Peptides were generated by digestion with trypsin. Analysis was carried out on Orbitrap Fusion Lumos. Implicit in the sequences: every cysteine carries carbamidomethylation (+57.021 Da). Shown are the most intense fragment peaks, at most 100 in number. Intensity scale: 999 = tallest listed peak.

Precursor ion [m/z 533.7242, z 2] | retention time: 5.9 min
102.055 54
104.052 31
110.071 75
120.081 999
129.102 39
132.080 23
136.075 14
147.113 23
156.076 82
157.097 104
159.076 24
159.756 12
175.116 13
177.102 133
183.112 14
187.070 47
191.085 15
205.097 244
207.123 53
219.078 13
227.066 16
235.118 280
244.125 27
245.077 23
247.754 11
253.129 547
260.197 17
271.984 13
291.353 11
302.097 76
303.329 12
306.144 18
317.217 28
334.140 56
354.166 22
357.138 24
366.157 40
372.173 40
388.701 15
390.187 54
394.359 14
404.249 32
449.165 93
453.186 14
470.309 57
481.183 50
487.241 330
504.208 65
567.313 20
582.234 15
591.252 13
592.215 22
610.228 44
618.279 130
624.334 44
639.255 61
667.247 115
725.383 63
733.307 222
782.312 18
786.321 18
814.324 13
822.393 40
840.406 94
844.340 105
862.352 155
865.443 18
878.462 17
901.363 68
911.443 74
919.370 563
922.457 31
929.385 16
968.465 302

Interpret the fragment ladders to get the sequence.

A precursor at m/z 533.7242 with charge 2+ means a neutral mass of 1065.434 Da.

y series, read from the C-terminus, beginning at water plus a proton (19.018):
y1 156.076: +137.058 = H
y2 253.129: +97.053 = P
y3 390.187: +137.058 = H
y4 487.241: +97.054 = P
y5 618.279: +131.038 = M
y6 733.307: +115.028 = D
y7 862.352: +129.045 = E
y8 919.370: +57.018 = G
End of the y ladder to MH+: 147.07 = F

b ladder (N-terminus first), start = proton (1.007):
b2 205.097: +204.090 = possibly F + G (order not shown)
b3 334.140: +129.043 = E
b4 449.165: +115.025 = D
b 814.324: +365.159 = an unassigned stretch
From: last b ion; to: whole peptide (MH+ - H2O); difference: 234.11 = possibly A + Y, or F + S, or H + P (order not shown)

The match is the peptide FGEDMPHPH. Its calculated mass is 1065.434 Da.

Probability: 99%
Ions assigned:
mz,ion
102.055,Imm-E
104.052,Imm-M
110.071,Imm-H
120.081,Imm-F
156.076,y1+
159.076,GE-CO internal
177.102,a2+
187.070,GE internal
205.097,b2+
227.066,ED-H2O internal
235.118,y2-H2O+
244.125,y4++
245.077,ED internal
253.129,y2+
302.097,GED internal
306.144,a3+
334.140,b3+
366.157,MPH internal
390.187,y3+
449.165,b4+
481.183,DMPH internal
487.241,y4+
618.279,y5+
733.307,y6+
786.321,a7+
814.324,b7+
844.340,y7-H2O+
862.352,y7+
901.363,y8-H2O+
919.370,y8+